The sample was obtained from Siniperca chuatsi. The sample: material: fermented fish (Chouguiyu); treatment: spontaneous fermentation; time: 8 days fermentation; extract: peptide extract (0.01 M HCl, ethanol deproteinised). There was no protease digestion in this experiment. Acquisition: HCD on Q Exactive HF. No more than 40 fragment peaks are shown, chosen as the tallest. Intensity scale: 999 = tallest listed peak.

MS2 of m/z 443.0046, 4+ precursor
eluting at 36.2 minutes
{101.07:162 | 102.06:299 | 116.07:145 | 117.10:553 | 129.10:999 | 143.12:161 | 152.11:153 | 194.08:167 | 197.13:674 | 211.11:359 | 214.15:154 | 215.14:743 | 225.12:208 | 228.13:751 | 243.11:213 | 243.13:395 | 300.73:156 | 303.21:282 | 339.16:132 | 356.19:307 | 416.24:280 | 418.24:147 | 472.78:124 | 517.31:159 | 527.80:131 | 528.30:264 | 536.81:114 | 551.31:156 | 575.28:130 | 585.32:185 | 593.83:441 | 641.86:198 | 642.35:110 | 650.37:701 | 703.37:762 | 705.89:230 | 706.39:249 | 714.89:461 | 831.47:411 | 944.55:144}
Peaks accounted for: y2 +RK (303.21) | y2++ (152.11) | y3 +D (418.24) | y4 +V (517.31) | y6 +GE (703.37) | y7 +K (831.47) | y7++ (416.24) | y8 +I (944.55) | y8++ (472.78) | y9++ +Q (536.81) | y10++ +N (593.83) | y11++ +L (650.37) | y12++ +E (714.89) | b2 +VQ (228.13) | y1-H2O (129.10) | y9-H2O++ (527.80) | y9-NH3++ (528.30) | y10-NH3++ (585.32) | y11-NH3++ (641.86) | y12-H2O++ (705.89) | y12-NH3++ (706.39) | b2-NH3 (211.11) | internal LE-CO (215.14) | internal LE-H2O (225.12) | internal NQ (243.11) | internal LE (243.13) | internal LNQ (356.19) | Q immonium (101.07) | E immonium (102.06)
Potential peptides:
* VQLELNQIKGEVDRK 99%
Mods: none; Calculated monoisotopic mass: 1767.9843 Da; Explained intensity: 80%; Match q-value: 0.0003; Stretches of unproven order: V1-Q2, G10-E11, R14-K15